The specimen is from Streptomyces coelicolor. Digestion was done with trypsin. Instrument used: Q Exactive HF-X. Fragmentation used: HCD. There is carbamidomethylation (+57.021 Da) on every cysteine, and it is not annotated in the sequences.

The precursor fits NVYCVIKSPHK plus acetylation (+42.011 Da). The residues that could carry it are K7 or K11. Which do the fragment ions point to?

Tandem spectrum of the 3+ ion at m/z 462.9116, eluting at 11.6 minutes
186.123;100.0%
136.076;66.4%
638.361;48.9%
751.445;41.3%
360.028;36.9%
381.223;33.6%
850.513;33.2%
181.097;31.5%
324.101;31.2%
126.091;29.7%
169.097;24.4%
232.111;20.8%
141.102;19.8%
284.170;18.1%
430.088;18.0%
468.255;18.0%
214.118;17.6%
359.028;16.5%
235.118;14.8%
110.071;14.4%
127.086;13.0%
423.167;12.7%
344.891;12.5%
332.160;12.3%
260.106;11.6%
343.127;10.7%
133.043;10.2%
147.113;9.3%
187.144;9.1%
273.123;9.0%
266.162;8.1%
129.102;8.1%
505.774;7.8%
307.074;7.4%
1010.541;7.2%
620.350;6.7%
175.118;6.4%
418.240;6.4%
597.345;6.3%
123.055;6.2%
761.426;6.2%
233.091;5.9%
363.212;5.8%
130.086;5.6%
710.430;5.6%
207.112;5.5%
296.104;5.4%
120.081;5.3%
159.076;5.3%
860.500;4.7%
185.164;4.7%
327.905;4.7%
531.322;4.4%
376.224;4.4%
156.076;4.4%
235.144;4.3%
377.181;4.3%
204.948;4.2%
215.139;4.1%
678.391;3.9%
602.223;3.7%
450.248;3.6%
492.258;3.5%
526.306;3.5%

The site is K7: NVYCVIK[+42.0106]SPHK. Looking at y2 at 284.170, y3 at 381.223 and y4 at 468.255, the match is with K7, not with K11.

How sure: high, 99%
Annotation: 110.07 is Imm-H | 126.09 is Imm-K(ac)-17 | 129.10 is y1-18 | 130.09 is y1-17 | 133.04 is Imm-C(cam) | 136.08 is Imm-Y | 147.11 is y1 | 186.12 is a2 | 214.12 is b2 | 232.11 is internal CV-28 | 235.12 is internal PH | 260.11 is internal CV | 266.16 is y2-18 | 284.17 is y2 | 296.10 is internal YC-28 | 324.10 is internal YC | 363.21 is y3-18 | 376.22 is y6^2 | 377.18 is b3 | 381.22 is y3 | 423.17 is internal VYC | 450.25 is y4-18 | 468.26 is y4 | 492.26 is internal K[+42.0106]SPH | 505.77 is y8^2 | 620.35 is y5-18 | 638.36 is y5 | 751.45 is y6 | 850.51 is y7 | 1010.54 is y8